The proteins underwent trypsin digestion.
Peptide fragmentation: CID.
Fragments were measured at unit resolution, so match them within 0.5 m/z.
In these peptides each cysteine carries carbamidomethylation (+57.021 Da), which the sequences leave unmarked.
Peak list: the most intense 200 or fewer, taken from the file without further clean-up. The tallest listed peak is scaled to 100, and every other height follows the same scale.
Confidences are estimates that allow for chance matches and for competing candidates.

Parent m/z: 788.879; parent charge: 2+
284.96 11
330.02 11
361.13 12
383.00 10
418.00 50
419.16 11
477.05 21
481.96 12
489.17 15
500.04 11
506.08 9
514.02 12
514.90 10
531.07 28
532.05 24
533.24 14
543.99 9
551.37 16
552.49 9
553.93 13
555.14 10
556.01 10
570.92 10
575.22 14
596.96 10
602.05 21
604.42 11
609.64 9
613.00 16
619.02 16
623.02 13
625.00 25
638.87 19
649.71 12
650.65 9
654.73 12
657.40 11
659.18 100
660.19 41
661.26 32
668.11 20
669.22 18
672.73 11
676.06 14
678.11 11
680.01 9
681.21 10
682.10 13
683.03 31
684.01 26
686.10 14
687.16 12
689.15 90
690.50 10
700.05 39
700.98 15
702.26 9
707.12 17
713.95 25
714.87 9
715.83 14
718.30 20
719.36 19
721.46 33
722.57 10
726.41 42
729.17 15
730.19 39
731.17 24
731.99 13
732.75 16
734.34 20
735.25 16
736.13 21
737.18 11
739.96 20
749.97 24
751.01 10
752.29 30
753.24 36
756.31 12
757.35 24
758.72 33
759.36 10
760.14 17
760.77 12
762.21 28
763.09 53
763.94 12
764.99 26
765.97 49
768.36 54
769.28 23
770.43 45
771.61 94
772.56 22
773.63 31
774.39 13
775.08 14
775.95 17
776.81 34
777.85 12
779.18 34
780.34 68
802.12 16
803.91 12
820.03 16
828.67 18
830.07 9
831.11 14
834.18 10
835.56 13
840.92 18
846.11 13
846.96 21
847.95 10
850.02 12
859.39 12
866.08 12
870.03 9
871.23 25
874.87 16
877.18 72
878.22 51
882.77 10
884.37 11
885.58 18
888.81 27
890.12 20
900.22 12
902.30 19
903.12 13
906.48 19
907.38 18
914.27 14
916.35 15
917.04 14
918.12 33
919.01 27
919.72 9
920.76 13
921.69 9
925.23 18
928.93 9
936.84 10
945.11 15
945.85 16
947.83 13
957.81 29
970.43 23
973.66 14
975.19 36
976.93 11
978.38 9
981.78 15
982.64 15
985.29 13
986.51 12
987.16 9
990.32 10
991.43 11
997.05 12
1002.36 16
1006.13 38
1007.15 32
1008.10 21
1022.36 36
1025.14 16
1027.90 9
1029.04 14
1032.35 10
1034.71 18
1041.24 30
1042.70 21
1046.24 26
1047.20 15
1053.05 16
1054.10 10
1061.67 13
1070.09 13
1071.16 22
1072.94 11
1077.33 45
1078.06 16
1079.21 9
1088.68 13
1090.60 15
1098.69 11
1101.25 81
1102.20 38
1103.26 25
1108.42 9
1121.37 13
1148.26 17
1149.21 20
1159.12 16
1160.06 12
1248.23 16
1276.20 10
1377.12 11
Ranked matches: {"NGEQAAEFAGALGWR": "99%"}
Mods: none; Molecular formula: C69H101N21O22; Theoretical neutral mass: 1575.7430 Da; Intensity explained: 18%; Cleavages seen: 8 of 14; Measured neutral mass: 1575.743 Da; Order not fixed by the main ion series: N1-A5, G13-R15
Ion assignments: 418.00 y3 | 419.16 y3 13C | 481.96 b5-H2O | 500.04 b5 | 531.07 y4 | 602.05 y5 | 659.18 y6 | 660.19 y6 13C | 682.10 b7-H2O | 700.05 b7 | 700.98 b7 13C | 730.19 y7 | 731.17 y7 13C | 877.18 y8 | 878.22 y8 13C | 900.22 b9-H2O | 918.12 b9 | 975.19 b10 | 1006.13 y9 | 1046.24 b11 | 1047.20 b11 13C | 1077.33 y10